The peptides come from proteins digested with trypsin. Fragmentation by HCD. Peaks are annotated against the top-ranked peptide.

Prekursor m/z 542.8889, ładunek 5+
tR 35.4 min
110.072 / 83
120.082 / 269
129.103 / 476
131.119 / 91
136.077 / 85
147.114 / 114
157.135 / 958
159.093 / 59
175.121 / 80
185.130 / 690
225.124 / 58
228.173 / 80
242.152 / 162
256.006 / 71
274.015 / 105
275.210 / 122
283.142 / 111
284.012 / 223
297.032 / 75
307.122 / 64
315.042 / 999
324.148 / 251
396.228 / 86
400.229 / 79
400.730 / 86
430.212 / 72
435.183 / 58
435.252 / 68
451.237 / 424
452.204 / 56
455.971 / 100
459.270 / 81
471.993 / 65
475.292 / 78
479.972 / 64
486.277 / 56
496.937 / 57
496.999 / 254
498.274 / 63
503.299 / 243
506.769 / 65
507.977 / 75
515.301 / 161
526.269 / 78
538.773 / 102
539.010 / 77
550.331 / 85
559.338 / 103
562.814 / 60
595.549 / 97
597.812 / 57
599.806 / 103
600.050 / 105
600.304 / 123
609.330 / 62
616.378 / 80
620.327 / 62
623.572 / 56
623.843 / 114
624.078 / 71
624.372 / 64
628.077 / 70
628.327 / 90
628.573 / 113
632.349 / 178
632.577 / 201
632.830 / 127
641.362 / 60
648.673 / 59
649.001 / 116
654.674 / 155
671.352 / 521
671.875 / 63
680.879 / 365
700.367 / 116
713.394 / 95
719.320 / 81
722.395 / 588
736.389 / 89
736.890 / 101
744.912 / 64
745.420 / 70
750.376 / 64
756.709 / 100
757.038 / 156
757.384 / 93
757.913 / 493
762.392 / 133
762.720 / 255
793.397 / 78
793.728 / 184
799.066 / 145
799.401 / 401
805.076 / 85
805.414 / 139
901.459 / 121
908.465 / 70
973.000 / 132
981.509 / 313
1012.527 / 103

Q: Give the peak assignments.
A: 147.114 is y1 +K, 275.210 is y2 +K, 475.292 is y4 +AE, 559.338 is y9++, 680.879 is y11++ +NE, 744.912 is y12++ +Q, 981.509 is y16++, 654.674 is y16+++, 700.367 is y17+++ +H, 762.392 is y18+++ +W, 805.076 is y19+++ +Q, 185.130 is b2 +LA, 129.103 is y1-H2O, 550.331 is y9-H2O++, 671.875 is y11-H2O++, 973.000 is y16-NH3++, 157.135 is a2, 452.204 is int(QWH), 110.072 is immonium H, 120.082 is immonium F, 159.093 is immonium W, 745.420 is y12++ M+1, 762.720 is y18+++ M+1, 805.414 is y19+++ M+1

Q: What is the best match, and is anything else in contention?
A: LALQWHPDNFQNEEEKKKAEKK
Certainty: very strong

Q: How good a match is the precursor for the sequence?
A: By calculation the m/z is 542.8848, which means an error of +7.6 ppm.